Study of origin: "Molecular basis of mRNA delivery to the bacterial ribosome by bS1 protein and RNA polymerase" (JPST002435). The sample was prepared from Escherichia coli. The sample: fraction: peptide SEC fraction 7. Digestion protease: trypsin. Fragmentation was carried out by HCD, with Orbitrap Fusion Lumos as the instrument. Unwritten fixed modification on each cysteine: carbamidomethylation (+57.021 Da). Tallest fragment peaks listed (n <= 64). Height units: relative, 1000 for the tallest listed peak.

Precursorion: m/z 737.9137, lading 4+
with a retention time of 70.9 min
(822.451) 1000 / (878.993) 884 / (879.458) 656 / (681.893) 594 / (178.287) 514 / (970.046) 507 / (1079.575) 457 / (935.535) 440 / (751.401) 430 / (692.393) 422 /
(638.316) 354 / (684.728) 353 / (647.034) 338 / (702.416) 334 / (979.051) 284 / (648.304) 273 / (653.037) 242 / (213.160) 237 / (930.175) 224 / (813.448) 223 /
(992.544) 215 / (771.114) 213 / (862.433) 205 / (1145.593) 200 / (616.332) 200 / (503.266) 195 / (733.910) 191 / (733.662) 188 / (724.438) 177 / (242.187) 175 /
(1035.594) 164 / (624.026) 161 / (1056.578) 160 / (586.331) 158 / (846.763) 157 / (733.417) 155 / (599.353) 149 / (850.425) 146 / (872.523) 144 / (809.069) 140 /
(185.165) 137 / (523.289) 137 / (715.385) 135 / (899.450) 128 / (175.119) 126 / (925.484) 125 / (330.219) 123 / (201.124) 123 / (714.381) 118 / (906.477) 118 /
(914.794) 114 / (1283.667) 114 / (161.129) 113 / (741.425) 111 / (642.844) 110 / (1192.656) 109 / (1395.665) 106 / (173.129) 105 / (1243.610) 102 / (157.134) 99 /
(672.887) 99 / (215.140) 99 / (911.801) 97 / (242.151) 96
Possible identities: unassigned
Measured neutral mass: 2947.626 Da